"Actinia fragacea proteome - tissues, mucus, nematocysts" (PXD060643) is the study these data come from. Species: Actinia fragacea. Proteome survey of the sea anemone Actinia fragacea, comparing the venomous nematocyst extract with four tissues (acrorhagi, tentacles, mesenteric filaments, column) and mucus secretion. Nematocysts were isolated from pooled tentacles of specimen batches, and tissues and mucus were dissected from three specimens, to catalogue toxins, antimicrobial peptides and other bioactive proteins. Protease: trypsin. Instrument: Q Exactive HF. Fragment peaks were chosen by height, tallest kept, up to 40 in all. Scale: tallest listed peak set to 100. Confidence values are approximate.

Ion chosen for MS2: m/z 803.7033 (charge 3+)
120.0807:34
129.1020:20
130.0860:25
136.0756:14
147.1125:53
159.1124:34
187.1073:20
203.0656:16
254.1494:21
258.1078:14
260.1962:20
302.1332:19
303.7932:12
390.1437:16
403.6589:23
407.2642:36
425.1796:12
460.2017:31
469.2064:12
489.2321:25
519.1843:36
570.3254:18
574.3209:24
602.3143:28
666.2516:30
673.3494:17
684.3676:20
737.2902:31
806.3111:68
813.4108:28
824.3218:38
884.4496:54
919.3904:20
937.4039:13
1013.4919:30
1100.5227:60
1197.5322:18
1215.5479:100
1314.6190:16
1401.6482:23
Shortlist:
* C[+57.0215]TQEFASLASVDSEAENYFIK (0.99)
Mass error: +1.6 ppm | Intensity explained: 83% | Cleavages seen: 18 of 20 | Protein: Uncharacterized protein LOC116297793 (LOC116297793, A0A6P8IB26)
Fragment assignments:
120.0807 → imm. F
129.1020 → y1-H2O
130.0860 → y1-NH3
136.0756 → imm. Y
147.1125 → y1
159.1124 → int SV-CO
187.1073 → int SV
203.0656 → int DS
258.1078 → int QE
260.1962 → y2
302.1332 → int SVD
390.1437 → b3
407.2642 → y3
425.1796 → int NYF
519.1843 → b4
570.3254 → y4
666.2516 → b5
684.3676 → y5
737.2902 → b6
806.3111 → b7-H2O
813.4108 → y6
824.3218 → b7
884.4496 → y7
919.3904 → b8-H2O
937.4039 → b8
1013.4919 → y8
1100.5227 → y9
1197.5322 → y10-H2O
1215.5479 → y10
1314.6190 → y11
1401.6482 → y12